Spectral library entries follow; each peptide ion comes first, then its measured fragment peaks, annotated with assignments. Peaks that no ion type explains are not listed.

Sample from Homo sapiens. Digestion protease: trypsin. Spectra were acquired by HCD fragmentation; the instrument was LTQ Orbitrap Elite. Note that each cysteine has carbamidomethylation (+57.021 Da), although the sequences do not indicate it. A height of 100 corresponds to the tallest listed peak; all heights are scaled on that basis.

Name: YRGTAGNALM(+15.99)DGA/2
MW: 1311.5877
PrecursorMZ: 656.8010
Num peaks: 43
136.0758 6 immonium Y
145.0609 7 int DG-CO
147.0761 13 y2
173.0556 19 int DG
235.0735 4 int M(+15.99)D-CO
244.0942 16 y3-H2O
261.1263 6 int LM(+15.99)
262.1039 12 y3
263.0695 39 int M(+15.99)D
303.1446 4 b2-NH3
320.0913 13 int M(+15.99)DG
320.1700 5 b2
332.1618 2 int ALM(+15.99)
352.1593 7 b7-NH3^2
360.6736 4 b7^2
376.1534 7 int LM(+15.99)D
387.1912 5 b8-H2O^2
387.6809 9 b8-NH3^2
391.1268 8 y4-H2O
396.1925 22 b8^2
409.1378 23 y4
444.2240 6 b9-NH3^2
450.2462 2 a4
452.7329 3 b9^2
458.2237 4 y5-CH4SO
478.2390 3 b4
504.2159 3 y5-H2O
521.2842 4 a5
549.2719 7 b5
606.2980 7 b6
624.7997 10 prec-CH4SO^2
692.3440 6 a7
703.3098 4 b7-NH3
720.3393 42 b7
763.3829 47 a8
773.3667 2 b8-H2O
774.3472 6 b8-NH3
791.3782 100 b8
876.4665 65 a9
887.4364 10 b9-NH3
904.4623 83 b9
987.4938 10 b10-CH4SO
1051.4980 20 b10
Match confidence: high